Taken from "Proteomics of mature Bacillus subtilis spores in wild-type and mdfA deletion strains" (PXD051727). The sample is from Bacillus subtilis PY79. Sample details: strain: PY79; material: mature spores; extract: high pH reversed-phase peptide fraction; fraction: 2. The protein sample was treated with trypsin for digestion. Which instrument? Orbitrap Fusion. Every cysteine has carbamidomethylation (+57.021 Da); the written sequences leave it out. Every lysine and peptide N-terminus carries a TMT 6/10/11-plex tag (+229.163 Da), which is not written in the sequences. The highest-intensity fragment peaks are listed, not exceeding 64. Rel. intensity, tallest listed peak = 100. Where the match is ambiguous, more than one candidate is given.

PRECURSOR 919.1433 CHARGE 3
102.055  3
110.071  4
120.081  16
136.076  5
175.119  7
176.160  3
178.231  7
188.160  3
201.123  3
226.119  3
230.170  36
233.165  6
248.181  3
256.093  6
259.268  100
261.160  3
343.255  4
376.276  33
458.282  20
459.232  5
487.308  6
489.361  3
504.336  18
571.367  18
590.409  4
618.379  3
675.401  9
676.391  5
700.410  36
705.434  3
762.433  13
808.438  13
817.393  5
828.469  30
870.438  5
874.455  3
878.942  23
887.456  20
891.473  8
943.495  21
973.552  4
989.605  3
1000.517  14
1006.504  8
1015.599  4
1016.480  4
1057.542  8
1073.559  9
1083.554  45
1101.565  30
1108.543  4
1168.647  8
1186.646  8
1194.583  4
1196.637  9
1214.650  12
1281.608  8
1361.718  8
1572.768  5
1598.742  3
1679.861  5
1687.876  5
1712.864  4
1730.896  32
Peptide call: IDIEQDGTIFISSTDESGNQK, probability 99%
Calculated mass: 2754.3965 Da | Mass error: +4.2 ppm | From protein: Polyribonucleotide nucleotidyltransferase (pnp, P50849) | Measured neutral mass: 2754.408 Da | Order taken from the database: S13-T14
Interpreted peaks:
m/z 102.055: E immonium
m/z 120.081: F immonium
m/z 201.123: int(IS)
m/z 230.170: intact tag
m/z 233.165: int(IF-28)
m/z 261.160: int(IF)
m/z 343.255: b1
m/z 376.276: y1
m/z 458.282: b2
m/z 487.308: y2-17
m/z 504.336: y2
m/z 571.367: b3
m/z 618.379: y3
m/z 675.401: y4
m/z 700.410: b4
m/z 762.433: y5
m/z 828.469: b5
m/z 874.455: y6-17
m/z 891.473: y6
m/z 943.495: b6
m/z 1000.517: b7
m/z 1006.504: y7
m/z 1083.554: b8-18
m/z 1101.565: b8
m/z 1194.583: y9
m/z 1196.637: b9-18
m/z 1214.650: b9
m/z 1281.608: y10
m/z 1361.718: b10